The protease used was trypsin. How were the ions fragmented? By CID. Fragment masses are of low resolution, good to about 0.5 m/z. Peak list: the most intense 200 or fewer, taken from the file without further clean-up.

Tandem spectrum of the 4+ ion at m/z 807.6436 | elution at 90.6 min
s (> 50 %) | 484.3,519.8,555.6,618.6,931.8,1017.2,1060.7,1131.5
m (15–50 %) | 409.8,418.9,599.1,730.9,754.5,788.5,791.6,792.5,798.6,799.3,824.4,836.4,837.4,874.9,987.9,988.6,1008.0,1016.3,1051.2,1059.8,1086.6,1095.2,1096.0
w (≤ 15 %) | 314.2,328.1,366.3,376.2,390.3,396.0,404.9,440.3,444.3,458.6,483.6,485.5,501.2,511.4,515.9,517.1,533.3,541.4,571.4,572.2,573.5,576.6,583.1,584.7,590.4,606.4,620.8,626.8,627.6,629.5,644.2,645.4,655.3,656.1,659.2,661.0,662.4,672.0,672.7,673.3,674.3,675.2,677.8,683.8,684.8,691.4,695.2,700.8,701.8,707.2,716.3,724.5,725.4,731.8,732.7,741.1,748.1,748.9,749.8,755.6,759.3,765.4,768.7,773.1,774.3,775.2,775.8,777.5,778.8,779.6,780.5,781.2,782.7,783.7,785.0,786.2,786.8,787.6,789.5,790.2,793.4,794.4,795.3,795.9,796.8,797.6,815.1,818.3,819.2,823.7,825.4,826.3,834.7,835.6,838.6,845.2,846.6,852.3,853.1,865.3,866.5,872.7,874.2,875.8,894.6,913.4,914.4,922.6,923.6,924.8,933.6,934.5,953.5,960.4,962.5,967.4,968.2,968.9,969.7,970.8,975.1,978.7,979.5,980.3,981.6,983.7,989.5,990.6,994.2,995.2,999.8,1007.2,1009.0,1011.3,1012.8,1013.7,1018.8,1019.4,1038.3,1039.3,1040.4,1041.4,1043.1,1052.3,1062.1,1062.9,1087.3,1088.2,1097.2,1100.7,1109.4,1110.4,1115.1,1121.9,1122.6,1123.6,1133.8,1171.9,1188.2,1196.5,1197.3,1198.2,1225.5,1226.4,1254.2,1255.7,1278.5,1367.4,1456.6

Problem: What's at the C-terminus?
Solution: Arginine, symbol R.

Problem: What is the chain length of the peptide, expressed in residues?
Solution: It contains 28 residues.

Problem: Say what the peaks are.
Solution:
| m/z | ion |
|---|---|
| 724.5 | y12²⁺ |
| 788.5 | y13²⁺ +Q |
| 823.7 | y14²⁺ +A |
| 874.9 | y15²⁺ +T |
| 931.8 | y16²⁺ +N |
| 987.9 | y17²⁺ +L |
| 1016.3 | y18²⁺ +G |
| 1059.8 | y19²⁺ +S |
| 707.2 | y19³⁺ |
| 1096.0 | y20²⁺ +A |
| 730.9 | y20³⁺ |
| 1131.5 | y21²⁺ +A |
| 754.5 | y21³⁺ |
| 572.2 | b4 |
| 673.3 | b5 +T |
| 836.4 | b6 +Y |
| 418.9 | b6²⁺ |
| 967.4 | b7 +M |
| 519.8 | b8²⁺ +A |
| 555.6 | b9²⁺ +A |
| 599.1 | b10²⁺ +S |
| 791.6 | b14²⁺ |
| 922.6 | y16-H2O²⁺ |
| 1051.2 | y19-H2O²⁺ |
| 1086.6 | y20-H2O²⁺ |
| 655.3 | b5-H2O |
| 1196.5 | b10 or y22²⁺ |
| 674.3 | b5 13C |
| 837.4 | b6 13C |
| 968.2 | b7 13C |

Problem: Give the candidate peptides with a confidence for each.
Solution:
  (tmt)-TIGATYMAASGLNTAQC(cam)QEGGHPQEHLR (very strong)